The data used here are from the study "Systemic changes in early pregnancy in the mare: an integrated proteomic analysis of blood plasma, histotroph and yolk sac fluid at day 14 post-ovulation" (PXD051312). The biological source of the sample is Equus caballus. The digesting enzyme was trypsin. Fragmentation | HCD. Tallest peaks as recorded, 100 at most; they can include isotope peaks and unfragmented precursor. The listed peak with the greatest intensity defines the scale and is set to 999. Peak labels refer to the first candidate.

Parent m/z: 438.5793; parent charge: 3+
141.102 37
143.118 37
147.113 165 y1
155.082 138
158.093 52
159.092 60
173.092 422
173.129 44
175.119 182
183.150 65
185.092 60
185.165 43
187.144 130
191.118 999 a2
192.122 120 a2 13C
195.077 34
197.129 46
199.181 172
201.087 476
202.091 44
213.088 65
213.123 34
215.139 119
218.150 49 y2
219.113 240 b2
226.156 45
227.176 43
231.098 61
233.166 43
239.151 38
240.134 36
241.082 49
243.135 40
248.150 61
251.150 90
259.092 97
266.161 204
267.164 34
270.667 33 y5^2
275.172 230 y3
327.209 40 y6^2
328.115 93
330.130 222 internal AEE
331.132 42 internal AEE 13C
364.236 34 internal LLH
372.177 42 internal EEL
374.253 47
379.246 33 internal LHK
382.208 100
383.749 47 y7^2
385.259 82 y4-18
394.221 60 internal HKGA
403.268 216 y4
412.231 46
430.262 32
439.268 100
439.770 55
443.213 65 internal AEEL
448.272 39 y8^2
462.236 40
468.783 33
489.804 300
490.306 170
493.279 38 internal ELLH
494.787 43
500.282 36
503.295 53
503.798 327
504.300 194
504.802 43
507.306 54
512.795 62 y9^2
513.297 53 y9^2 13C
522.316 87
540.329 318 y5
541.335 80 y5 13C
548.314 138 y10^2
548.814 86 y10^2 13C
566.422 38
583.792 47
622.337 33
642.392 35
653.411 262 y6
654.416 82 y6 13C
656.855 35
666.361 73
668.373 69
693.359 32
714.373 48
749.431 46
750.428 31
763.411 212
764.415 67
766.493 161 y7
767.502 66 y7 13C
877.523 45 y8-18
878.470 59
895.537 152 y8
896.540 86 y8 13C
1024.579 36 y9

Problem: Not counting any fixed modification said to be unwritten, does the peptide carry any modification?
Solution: Negative.

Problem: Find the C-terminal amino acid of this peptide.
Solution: K, lysine.

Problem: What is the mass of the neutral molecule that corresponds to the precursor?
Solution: From (m/z − 1.00728) × 3 we get 1312.716 Da.

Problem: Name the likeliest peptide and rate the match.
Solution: AFAEELLHKGAK - high, 99%

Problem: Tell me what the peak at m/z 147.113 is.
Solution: The signal at m/z 147.113 is annotated y1: the last residue (K), charge 1+.

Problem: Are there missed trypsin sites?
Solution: 1 altogether: after K9.